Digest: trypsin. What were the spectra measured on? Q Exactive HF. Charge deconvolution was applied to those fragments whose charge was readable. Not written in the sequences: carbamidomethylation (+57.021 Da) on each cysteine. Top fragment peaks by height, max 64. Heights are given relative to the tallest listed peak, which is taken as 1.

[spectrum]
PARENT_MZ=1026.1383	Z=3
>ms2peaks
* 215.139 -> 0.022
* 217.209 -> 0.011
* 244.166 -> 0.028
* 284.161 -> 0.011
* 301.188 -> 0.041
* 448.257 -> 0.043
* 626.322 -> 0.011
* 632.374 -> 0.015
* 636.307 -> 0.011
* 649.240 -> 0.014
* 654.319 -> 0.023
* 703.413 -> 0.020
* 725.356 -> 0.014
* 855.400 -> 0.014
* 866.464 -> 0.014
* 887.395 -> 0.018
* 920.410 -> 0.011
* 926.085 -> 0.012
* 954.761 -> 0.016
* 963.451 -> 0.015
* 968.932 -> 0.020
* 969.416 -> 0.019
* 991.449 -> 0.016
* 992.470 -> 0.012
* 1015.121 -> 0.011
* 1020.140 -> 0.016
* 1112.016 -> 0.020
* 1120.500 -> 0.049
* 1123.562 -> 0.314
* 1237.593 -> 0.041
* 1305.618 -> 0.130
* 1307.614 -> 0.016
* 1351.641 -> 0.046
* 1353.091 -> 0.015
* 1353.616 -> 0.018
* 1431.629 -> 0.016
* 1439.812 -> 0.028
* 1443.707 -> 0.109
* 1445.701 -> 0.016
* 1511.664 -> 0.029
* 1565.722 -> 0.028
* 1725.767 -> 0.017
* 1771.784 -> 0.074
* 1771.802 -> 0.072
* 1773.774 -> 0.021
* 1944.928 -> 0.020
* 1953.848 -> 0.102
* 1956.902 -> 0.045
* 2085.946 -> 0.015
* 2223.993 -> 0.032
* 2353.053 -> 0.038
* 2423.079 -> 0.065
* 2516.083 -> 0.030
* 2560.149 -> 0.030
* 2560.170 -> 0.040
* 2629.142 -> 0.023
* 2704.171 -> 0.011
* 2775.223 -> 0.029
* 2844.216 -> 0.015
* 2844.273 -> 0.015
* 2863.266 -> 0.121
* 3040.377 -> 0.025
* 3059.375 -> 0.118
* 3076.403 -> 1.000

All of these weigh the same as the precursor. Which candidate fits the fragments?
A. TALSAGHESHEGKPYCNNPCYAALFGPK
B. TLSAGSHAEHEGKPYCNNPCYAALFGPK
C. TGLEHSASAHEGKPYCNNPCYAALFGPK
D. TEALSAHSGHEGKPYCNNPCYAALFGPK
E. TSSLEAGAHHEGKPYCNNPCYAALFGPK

B, namely TLSAGSHAEHEGKPYCNNPCYAALFGPK. Totals of matched b and y ions: 24 for A, 31 for B, 23 for C, 24 for D and 23 for E.

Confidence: 0.99
Fragment annotation:
mz,ion
244.166,y2
301.188,y3
448.257,y4
632.374,y6
703.413,y7
866.464,y8
1123.562,y10
1237.593,y11
1351.641,y12
1511.664,y13
1771.802,y15
1956.902,y17
2085.946,y18
1112.016,y19^2+
2423.079,y21
2560.149,y22
2704.171,y24
2775.223,y25
1431.629,y26^2+
954.761,y26^3+
215.139,b2
654.319,b7
725.356,b8
991.449,b10
1120.500,b11
1305.618,b13
1565.722,b15
1725.767,b16
920.410,b17^2+
1953.848,b18
2516.083,b23
2629.142,b24
2844.273,y26-H2O
284.161,b3-H2O
636.307,b7-H2O
968.932,b18-NH3^2+
626.322,a7
1020.140,prec-H2O^3+
3076.403,prec
649.240,int PYCNN